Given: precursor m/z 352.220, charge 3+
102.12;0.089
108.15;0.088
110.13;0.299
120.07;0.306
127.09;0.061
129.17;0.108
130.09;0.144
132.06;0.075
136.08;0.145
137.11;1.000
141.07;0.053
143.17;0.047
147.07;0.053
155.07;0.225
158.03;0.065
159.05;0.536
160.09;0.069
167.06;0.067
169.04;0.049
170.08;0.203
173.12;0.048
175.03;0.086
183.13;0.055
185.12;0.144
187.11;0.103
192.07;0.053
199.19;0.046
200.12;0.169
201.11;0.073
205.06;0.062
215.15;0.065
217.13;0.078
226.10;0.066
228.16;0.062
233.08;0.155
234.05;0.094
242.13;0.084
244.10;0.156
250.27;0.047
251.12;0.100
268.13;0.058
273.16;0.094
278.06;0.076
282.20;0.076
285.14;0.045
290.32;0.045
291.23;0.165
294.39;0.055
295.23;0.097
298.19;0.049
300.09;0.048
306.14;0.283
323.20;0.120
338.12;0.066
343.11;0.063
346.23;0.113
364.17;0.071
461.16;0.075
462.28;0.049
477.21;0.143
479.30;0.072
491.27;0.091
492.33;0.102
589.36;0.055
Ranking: {"K[Label:13C(6)15N(2)]NIDVWK[Label:13C(6)15N(2)]K[Label:13C(6)15N(2)]": 0.99}
Modifications: a heavy SILAC label on K1, a heavy SILAC label on K7 and a heavy SILAC label on K8
Monoisotopic mass: 1053.6397 Da
Share of listed intensity explained: 34%
Bonds covered: 6 of 7
Precursor neutral mass: 1053.638 Da
Fragment annotation:
137.11  y1-18
155.07  y1
159.05  imm W
233.08  b2-18
251.12  b2
273.16  y2-18
291.23  y2
364.17  b3
477.21  y3
479.30  b4

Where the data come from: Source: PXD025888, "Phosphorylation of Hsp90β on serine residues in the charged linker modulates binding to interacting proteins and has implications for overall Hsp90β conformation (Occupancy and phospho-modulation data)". Organism(s): Homo sapiens. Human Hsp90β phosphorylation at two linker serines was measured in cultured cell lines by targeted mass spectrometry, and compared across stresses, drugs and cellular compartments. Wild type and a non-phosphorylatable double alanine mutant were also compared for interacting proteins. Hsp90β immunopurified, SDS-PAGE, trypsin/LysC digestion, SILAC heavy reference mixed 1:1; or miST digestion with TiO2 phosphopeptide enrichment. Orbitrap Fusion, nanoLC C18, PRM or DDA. Instrument for these spectra: Orbitrap Fusion. MS2 resolution: low (0.5 m/z tolerance).